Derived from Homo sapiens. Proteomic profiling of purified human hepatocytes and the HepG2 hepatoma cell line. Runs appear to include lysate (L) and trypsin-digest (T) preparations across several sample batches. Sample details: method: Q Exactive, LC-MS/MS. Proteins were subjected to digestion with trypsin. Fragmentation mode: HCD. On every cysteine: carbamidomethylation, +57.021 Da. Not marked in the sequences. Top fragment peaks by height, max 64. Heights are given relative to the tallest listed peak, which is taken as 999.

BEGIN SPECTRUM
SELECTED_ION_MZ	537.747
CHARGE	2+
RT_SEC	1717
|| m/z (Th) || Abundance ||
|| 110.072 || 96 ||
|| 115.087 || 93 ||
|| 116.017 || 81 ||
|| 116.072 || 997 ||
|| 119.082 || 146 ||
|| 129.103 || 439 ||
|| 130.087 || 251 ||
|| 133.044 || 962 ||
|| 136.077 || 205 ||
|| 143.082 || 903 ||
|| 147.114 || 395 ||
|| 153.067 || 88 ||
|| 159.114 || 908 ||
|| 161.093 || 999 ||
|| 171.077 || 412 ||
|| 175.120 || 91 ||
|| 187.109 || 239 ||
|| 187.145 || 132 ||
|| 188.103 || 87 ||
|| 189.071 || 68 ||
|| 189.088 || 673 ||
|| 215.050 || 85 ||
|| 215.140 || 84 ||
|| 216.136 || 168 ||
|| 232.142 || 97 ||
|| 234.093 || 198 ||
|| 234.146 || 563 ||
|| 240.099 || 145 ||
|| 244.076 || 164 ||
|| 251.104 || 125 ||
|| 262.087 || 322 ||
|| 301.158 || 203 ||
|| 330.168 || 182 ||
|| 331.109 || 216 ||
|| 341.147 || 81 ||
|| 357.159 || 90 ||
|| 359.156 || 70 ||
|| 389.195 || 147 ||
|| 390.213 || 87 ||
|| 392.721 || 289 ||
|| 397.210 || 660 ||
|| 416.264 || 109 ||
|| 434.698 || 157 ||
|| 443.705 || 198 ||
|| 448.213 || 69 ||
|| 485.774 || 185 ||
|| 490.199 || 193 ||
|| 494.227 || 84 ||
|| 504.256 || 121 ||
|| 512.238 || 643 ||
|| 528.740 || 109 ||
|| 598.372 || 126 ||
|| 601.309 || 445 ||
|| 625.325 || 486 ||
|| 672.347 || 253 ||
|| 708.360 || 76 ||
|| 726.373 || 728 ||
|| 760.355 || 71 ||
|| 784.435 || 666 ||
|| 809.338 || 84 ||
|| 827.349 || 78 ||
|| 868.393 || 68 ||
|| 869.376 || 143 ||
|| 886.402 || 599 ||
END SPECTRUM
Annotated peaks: 147.114 -> y1; 234.146 -> y2; 397.210 -> y3; 512.238 -> y4; 625.325 -> y5; 726.373 -> y6; 886.402 -> y7; 443.705 -> y7^2+; 494.227 -> y8^2+; 189.088 -> b2; 129.103 -> y1-H2O; 130.087 -> y1-NH3; 216.136 -> y2-H2O; 708.360 -> y6-H2O; 868.393 -> y7-H2O; 869.376 -> y7-NH3; 434.698 -> y7-H2O^2+; 171.077 -> b2-H2O; 331.109 -> b3-H2O; 161.093 -> a2; 528.740 -> p-H2O^2+; 187.145 -> int TI-CO; 215.140 -> int TI; 234.093 -> int TC-CO; 244.076 -> int TC-H2O; 251.104 -> int YS; 262.087 -> int TC; 330.168 -> int TIN(+0.98); 490.199 -> int CTIN(+0.98); 133.044 -> Imm-C(cam); 136.077 -> Imm-Y
Peptide: STCTIN(+0.98)YSK
Probability correct: 99%
Mods: deamidation on N6
Intensity explained: 59%
From protein: Alpha-aminoadipic semialdehyde dehydrogenase (ALDH7A1, P49419)
Location: 520-528